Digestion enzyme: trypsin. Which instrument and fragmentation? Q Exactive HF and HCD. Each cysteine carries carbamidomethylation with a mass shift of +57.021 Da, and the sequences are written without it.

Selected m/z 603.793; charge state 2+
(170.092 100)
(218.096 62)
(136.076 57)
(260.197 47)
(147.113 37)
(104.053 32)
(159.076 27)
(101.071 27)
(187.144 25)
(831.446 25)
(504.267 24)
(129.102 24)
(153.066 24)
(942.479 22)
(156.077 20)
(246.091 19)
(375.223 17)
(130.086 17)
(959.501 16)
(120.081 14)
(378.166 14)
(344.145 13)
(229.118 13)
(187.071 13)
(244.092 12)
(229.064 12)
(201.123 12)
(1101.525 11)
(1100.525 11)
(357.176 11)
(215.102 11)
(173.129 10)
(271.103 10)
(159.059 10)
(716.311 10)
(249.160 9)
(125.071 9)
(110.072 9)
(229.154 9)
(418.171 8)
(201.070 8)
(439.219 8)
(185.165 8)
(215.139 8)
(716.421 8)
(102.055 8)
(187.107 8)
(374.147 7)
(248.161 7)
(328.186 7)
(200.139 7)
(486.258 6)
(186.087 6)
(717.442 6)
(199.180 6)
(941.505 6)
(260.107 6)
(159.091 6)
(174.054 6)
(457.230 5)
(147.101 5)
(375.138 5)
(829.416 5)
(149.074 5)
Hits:
#1 VDYLIGQFDH, 0.60
#2 something unlisted, 0.40
Observed mass: 1205.571 Da
Fragment annotation: {"immonium Q": 101.071, "immonium H": 110.072, "immonium F": 120.081, "immonium Y": 136.076, "y1": 156.077, "a2": 187.107, "b2": 215.102, "y2": 271.103, "b3": 378.166, "y3": 418.171, "y7": 829.416}